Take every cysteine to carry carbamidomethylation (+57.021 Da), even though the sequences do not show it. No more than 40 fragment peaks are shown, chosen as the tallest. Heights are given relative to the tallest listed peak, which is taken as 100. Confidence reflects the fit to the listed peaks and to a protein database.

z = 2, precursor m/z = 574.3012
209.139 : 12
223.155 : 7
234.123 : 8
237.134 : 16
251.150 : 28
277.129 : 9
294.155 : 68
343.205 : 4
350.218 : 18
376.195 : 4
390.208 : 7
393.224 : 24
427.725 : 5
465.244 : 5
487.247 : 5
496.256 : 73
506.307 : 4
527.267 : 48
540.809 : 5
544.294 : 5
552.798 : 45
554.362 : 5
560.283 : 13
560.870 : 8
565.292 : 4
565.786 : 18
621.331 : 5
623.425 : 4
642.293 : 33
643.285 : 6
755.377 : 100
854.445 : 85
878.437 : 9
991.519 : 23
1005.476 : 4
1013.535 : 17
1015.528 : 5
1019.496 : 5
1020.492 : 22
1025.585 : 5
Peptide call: [Carbamyl]-IHVIDHSGAR, 99%
Modified residues: carbamylation on the N-terminus | Molecular formula: C48H78N18O15 | Monoisotopic mass: 1146.5894 Da | Error: -1.4 ppm | Matched intensity: 69% | Backbone bonds with an ion: 7 of 9 | Source protein: Tubulin-folding cofactor B (TBCB, Q99426) | Location: 85-94 | Organism: Homo sapiens
Annotated peaks:
| m/z | ion |
|---|---|
| 390.208 | y4 |
| 527.267 | y5 |
| 642.293 | y6 |
| 755.377 | y7 |
| 854.445 | y8 |
| 427.725 | y8(2+) |
| 496.256 | y9(2+) |
| 294.155 | b2 |
| 393.224 | b3 |
| 506.307 | b4 |
| 621.331 | b5 |
| 487.247 | b9(2+) |
| 565.292 | p-18(2+) |
| 565.786 | p-17(2+) |
| 209.139 | HV-28 internal |
| 237.134 | HV internal |
| 350.218 | HVI internal |
| 465.244 | HVID internal |

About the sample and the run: Material from Homo sapiens was analysed. Sample conditions: strain: BT-474; material: cultured breast cancer cells; extract: full proteome, hydrophilic strong anion exchange fractionation; fraction: 5. For digestion, trypsin was used. Method used for fragmentation: HCD.